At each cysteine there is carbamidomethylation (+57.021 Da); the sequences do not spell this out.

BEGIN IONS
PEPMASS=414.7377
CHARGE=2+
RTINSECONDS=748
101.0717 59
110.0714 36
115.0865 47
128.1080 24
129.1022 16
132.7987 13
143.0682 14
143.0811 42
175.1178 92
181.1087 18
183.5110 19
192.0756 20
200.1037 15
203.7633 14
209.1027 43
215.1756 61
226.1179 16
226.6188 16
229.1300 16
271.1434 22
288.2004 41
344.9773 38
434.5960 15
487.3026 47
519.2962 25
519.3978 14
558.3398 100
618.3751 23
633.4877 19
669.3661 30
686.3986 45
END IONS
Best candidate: AAQAAQLR (almost certain, 99%)
Chemical formula: C34H61N13O11
Monoisotopic mass: 827.4613 Da
Intensity explained: 54%
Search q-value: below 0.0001
Protein: Beta-phosphoglucomutase (Rv3400, P9WKZ7)
Protein's organism: Mycobacterium tuberculosis
Neutral mass: 827.461 Da
Order not shown by the fragments: A5-Q6
Fragment matches:
101.0717  immonium Q
115.0865  a(2)
143.0811  b(2)
175.1178  y(1)
200.1037  int AQ
271.1434  b(3)
288.2004  y(2)
487.3026  y(4)
558.3398  y(5)
669.3661  y(6)-NH3
686.3986  y(6)

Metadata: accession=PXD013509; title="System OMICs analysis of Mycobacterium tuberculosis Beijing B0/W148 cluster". The sample was sourced from Mycobacterium tuberculosis. The peptides result from digestion with trypsin. Instrument used: Q Exactive.